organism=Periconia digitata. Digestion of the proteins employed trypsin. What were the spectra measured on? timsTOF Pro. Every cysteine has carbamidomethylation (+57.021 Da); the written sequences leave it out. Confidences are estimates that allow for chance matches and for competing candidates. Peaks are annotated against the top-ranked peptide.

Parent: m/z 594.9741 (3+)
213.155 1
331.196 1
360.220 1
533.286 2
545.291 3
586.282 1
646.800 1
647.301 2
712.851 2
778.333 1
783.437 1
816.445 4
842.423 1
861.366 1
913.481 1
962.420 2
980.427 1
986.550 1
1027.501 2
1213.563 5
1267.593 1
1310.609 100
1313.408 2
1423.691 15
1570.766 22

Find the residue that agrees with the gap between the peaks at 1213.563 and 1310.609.
The gap is 97.046, which matches proline (P), residue mass 97.053.

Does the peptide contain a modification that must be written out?
No reportable modification.

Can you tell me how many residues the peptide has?
The peptide is 16 residues long.

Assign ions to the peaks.
331.196	y3
533.286	y5
783.437	y7
1027.501	y9
1213.563	y11
1310.609	y12
1423.691	y13
1570.766	y14
842.423	y15 2+
213.155	b2
360.220	b3
646.800	y12-H2O 2+
647.301	y12-NH3 2+

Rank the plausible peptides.
VIFLPADDEHLTTPSK
Estimated probability: 0.99